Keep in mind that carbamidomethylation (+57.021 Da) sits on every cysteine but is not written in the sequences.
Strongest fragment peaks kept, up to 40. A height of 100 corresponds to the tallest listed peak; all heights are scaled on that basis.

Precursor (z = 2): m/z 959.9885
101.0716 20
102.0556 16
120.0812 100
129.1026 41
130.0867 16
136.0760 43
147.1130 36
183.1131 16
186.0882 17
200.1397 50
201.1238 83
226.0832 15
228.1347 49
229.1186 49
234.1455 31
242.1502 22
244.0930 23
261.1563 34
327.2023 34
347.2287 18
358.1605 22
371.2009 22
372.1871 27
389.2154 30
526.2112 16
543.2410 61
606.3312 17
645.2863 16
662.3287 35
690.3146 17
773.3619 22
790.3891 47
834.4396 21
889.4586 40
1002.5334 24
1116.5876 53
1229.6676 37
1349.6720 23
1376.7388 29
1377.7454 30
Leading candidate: DLENAFLNLVQCIQNK, probability 0.99
Mods: only the fixed ones | Chemical formula: C83H135N23O27S | Protein match: Annexin A2 (ANXA2, P07355) | Position in protein: 251-266 | Neutral mass: 1917.962 Da | Stretches of unproven order: D1-L2, N4-A5, C12-I13
Annotation: Q immonium at 101.0716; E immonium at 102.0556; F immonium at 120.0812; y_1-H2O at 129.1026; y_1-NH3 at 130.0867; y_1 at 147.1130; int NA at 186.0882; int LN-CO at 200.1397; a_2 at 201.1238; int EN-H2O at 226.0832; int LN at 228.1347; b_2 at 229.1186; int IQ at 242.1502; int EN at 244.0930; y_2 at 261.1563; int NLV at 327.2023; b_3 at 358.1605; y_3-NH3 at 372.1871; y_3 at 389.2154; b_5-NH3 at 526.2112; b_5 at 543.2410; y_5 at 662.3287; b_6 at 690.3146; y_6-NH3 at 773.3619; y_6 at 790.3891; y_7 at 889.4586; y_8 at 1002.5334; y_9 at 1116.5876; y_10 at 1229.6676; y_11 at 1376.7388; y_11 iso1 at 1377.7454

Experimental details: Biological source: Homo sapiens. The experiment used HCD for fragmentation.